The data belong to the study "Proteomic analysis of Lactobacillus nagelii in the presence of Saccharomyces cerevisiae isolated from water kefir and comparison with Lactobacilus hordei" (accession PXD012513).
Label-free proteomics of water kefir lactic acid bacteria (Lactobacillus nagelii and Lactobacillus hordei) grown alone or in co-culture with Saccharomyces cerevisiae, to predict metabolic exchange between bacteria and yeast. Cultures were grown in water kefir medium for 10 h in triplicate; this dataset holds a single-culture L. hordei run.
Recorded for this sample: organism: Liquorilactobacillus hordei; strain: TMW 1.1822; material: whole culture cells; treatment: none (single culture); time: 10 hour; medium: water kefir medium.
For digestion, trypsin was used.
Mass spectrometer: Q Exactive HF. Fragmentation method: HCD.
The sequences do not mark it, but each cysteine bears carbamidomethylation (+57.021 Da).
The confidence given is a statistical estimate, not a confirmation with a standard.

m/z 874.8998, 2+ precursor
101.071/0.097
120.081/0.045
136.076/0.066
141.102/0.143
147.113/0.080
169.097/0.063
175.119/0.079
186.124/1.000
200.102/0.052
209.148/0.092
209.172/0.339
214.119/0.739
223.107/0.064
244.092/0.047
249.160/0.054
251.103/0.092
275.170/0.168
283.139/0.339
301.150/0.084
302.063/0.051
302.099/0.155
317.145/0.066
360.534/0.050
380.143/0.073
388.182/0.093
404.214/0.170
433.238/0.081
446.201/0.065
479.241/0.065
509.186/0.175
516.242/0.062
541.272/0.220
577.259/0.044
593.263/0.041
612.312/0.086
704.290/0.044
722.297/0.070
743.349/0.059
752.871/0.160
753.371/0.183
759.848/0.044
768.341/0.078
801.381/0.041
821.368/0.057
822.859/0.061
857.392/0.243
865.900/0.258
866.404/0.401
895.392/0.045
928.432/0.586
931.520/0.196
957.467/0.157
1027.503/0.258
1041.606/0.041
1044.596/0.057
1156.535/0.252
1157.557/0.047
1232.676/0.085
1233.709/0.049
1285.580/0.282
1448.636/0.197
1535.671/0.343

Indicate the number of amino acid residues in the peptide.
It has 16 residues.

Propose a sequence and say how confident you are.
NVSYEEVANMAHEGAK (secure, 99%)

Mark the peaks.
imm Y 136.076; y1 147.113; a2 186.124; b2 214.119; SY-CO internal 223.107; SY internal 251.103; y3 275.170; b3-H2O 283.139; b3 301.150; SYE internal 380.143; y4 404.214; b4-H2O 446.201; SYEE internal 509.186; y5 541.272; b5 593.263; y6 612.312; b6-H2O 704.290; b6 722.297; y7 743.349; y14++ 768.341; b7 821.368; y8 857.392; prec-H2O++ 865.900; prec-H2O++ iso1 866.404; y9 928.432; y10 1027.503; y11 1156.535; y12 1285.580; y13 1448.636; y14 1535.671
Likely co-fragmented peptide: TSQAQSTIGTAVAVSQAK/2 at m/z 874.46, with b3 317.145; b4 388.182; y4 433.238; b5 516.242; y10 931.520; y13 1232.676